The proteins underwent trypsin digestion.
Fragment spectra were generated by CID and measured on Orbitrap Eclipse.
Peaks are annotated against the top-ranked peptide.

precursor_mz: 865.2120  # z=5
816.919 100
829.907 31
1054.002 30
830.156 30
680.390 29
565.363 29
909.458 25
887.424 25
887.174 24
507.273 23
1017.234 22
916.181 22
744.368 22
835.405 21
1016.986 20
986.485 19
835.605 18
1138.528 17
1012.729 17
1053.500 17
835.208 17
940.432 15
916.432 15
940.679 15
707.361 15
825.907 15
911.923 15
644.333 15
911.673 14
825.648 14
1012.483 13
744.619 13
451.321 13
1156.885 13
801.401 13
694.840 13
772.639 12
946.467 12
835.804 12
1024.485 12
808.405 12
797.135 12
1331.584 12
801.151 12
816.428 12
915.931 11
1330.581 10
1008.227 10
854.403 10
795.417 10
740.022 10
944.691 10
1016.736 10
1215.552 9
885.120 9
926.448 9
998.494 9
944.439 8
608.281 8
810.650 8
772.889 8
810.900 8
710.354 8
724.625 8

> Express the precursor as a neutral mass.
4321.024 Da, the result of (m/z minus 1.00728) times 5.

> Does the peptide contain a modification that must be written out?
Yes. Modification list: a TMTpro tag on the N-terminus, a TMTpro tag on K11, a TMTpro tag on K15, phosphorylation on S16 and a TMTpro tag on K26.

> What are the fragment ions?
* 451.321 = y1 +K[TMTpro]
* 565.363 = y2 +N
* 680.390 = y3 +D
* 795.417 = y4 +D
* 909.458 = y5 +N
* 1024.485 = y6 +D
* 1138.528 = y7 +N
* 694.840 = y9 2+ +HI
* 507.273 = b2 +[TMTpro]-SD
* 644.333 = b3 +H
* 986.485 = b6 +IND
* 1215.552 = b8 +ND
* 608.281 = b8 2+
* 1330.581 = b9 +D
* 1053.500 = b13 2+
* 1054.002 = b13 2+ 13C
* 1331.584 = b9 13C

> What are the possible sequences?
1. [TMTpro]-SDHINDNDDNK[TMTpro]NDNK[TMTpro]S[Phospho]DHINDNDDNK[TMTpro] [0.99]

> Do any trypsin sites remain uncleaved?
The count is 2, after K11 and K15.